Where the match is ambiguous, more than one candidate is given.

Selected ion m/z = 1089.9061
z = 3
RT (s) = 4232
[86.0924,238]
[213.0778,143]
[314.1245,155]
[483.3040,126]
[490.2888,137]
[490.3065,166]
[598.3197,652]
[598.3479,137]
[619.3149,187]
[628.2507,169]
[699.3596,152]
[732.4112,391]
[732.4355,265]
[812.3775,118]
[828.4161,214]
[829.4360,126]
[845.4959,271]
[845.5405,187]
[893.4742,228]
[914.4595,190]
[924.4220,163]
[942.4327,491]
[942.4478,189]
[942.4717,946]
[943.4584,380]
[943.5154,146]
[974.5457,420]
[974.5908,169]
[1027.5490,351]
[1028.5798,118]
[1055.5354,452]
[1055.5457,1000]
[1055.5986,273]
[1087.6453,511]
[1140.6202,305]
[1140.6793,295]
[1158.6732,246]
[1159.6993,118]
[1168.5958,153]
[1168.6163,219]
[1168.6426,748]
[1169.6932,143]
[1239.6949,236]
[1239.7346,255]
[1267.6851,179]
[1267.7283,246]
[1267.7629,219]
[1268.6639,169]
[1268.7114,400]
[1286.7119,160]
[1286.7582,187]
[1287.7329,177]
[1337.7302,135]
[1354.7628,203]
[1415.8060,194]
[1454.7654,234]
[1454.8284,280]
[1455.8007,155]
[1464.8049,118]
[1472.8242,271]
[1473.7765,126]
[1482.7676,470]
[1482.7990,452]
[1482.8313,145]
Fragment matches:
y4: 490.3065
y6: 732.4355
y7: 845.4959
y8: 974.5457
y9: 1087.6453
y10: 1158.6732
y11: 1286.7119
y12: 1415.8060
y13: 1472.8242
y16++: 893.4742
b4: 483.3040
b5: 598.3197
b7: 828.4161
b8: 942.4717
b9: 1055.5457
b10: 1168.6426
b11: 1267.6851
b12: 1354.7628
b13: 1482.7990
b19++: 1055.5354
b23++: 1268.6639
y10-H2O: 1140.6793
y11-H2O: 1268.7114
y13-H2O: 1454.7654
y13-NH3: 1455.8007
b12-NH3: 1337.7302
b13-H2O: 1464.8049
Sequence: (cam)-RLGVDTENLLVSQPDTGEQALEILETITR (speculative) / RLGVD(cam)TENLLVSQPDTGEQALEILETITR (speculative) / RLGVDTE(cam)NLLVSQPDTGEQALEILETITR (speculative)
The peaks do not settle the modification site.

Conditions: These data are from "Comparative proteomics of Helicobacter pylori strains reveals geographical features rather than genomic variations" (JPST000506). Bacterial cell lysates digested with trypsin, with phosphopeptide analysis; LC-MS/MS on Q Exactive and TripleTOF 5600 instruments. Conditions of this sample: organism: Helicobacter pylori. Digestion protease: trypsin.